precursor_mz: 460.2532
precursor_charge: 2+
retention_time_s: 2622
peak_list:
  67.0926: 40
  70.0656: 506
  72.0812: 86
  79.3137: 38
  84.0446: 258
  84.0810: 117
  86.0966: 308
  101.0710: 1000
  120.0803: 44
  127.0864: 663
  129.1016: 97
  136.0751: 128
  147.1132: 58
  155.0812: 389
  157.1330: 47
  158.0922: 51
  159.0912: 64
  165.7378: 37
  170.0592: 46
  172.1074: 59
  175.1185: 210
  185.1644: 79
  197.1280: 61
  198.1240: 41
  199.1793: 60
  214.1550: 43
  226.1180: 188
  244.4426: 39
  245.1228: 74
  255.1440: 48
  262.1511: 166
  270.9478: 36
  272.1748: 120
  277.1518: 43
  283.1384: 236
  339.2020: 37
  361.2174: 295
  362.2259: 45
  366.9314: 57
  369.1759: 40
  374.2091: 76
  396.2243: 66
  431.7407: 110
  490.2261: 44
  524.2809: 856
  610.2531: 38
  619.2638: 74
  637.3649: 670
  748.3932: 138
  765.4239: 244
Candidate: GPQIYVSR [confident]
Mods: none; Intensity explained: 83%; Bonds covered: 7 of 7; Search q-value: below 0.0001; Protein's organism: Bacillus atrophaeus; Measured neutral mass: 918.492 Da
Ion assignments:
* 101.0710 = imm. Q
* 524.2809 = y_4
* 637.3649 = y_5
* 127.0864 = a_2
* 70.0656 = imm. P
* 155.0812 = b_2
* 86.0966 = imm. L/I
* 361.2174 = y_3
* 84.0446 = imm. Q-NH3
* 765.4239 = y_6
* 283.1384 = b_3
* 175.1185 = y_1
* 226.1180 = int(PQ)
* 262.1511 = y_2
* 748.3932 = y_6-NH3
* 136.0751 = imm. Y
* 431.7407 = y_7^2
* 72.0812 = imm. V
* 374.2091 = y_6-H2O^2
* 245.1228 = y_2-NH3
* 396.2243 = b_4
* 158.0922 = y_1-NH3
* 255.1440 = a_3
* 277.1518 = int(IY)
* 198.1240 = int(PQ-CO)
* 339.2020 = int(PQI)

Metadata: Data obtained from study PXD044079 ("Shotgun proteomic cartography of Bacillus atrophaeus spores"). Organism(s): Bacillus atrophaeus ATCC 9372. Conditions of this sample: strain: ATCC 9372; material: spores; extract: SDS-PAGE single band, trypsin digest. Protein cleavage by trypsin. Acquired on Q Exactive HF.